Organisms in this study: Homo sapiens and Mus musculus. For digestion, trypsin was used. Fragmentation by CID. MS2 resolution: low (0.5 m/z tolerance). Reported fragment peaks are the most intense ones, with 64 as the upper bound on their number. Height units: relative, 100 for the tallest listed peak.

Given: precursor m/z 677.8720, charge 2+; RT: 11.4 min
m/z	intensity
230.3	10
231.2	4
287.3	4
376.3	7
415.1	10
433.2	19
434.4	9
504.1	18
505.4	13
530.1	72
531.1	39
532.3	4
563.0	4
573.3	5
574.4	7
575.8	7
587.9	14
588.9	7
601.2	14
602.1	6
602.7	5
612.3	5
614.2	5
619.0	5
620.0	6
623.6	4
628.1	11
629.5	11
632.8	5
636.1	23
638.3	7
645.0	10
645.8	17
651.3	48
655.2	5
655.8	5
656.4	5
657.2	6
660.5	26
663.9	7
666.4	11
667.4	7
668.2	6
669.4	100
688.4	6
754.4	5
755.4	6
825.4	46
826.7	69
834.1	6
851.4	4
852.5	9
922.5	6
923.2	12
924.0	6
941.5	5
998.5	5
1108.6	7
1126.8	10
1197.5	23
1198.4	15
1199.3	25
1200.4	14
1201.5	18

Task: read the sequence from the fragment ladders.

The precursor m/z of 677.8720 at charge 2+ translates to a neutral mass of 1353.729 Da.

y series, read from the C-terminus, beginning at water plus a proton (19.018):
y1 376.3: +357.3 = K(+229.16)
y2 433.2: +56.9 = G
y3 504.1: +70.9 = A
y5 754.4: +250.3 = perhaps H + L/I, or S + Y (order unknown)
y6 825.4: +71.0 = A
Intact peptide (MH+) less the final y ion: 529.3 = perhaps H + Y, or N + W, after taking off the terminal +229.16 (order unknown)

b fragments, read from the N-terminus, starting with one proton (1.007):
b2 415.1: +414.1 = perhaps A + N, or G + Q, after taking off the terminal +229.16 (order unknown)
b3 530.1: +115.0 = D
b4 601.2: +71.1 = A
b5 688.4: +87.2 = S
b6 851.4: +163.0 = Y
From the last b ion up to MH+ less water: 485.3 = perhaps K(+229.16) + Q (order unknown)

That gives {414.1}DASYAGK(tmt); these steps do not settle the rest.

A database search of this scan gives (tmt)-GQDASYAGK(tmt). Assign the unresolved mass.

(tmt)-GQ accounts for the 414.1 gap (calc. 414.243).
Peptide mass: 1353.729 Da (calculated).

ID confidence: near certain, 99%
Explained peaks: y1 +K(tmt) 376.3 | y2 +G 433.2 | y3 +A 504.1 | y5 +SY 754.4 | y6 +A 825.4 | b2 +(tmt)-GQ 415.1 | b3 +D 530.1 | b4 +A 601.2 | b5 +S 688.4 | b6 +Y 851.4 | a4 573.3 | b4+i 602.1